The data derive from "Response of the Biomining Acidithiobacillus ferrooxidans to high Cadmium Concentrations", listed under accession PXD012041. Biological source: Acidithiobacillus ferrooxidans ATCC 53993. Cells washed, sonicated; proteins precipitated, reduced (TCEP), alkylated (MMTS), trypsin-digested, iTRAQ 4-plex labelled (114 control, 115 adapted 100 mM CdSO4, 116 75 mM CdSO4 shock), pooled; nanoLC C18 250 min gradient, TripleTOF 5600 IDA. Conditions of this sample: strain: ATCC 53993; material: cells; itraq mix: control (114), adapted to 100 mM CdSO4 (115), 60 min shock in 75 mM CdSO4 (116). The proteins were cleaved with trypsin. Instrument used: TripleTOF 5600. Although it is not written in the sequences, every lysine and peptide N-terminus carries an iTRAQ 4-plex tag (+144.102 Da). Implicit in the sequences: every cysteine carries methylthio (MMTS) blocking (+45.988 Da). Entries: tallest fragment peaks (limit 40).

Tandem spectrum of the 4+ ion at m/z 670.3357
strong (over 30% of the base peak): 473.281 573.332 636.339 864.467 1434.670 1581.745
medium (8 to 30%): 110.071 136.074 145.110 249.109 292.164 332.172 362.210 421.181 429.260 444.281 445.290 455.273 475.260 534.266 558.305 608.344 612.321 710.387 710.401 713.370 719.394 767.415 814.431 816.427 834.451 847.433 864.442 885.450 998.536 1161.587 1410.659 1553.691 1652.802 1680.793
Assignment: VGQEFSQGDRGEFVIATTHTQAR - good
Mods: only the fixed ones
Formula: C112[13C]3H180N35[15N]O38
Calculated mass: 2677.3330 Da
Precursor error: -7.2 ppm
Bond coverage: 10 of 22
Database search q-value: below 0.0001
Taxon: Acidithiobacillus ferrooxidans
Precursor neutral mass: 2677.314 Da
Labelled peaks:
110.07 H immonium
145.11 tag ion
429.26 b3
475.26 y4
558.31 b4
612.32 y5
713.37 y6
814.43 y7
885.45 y8
998.54 y9
1434.67 b12
1581.75 b13
1680.79 b14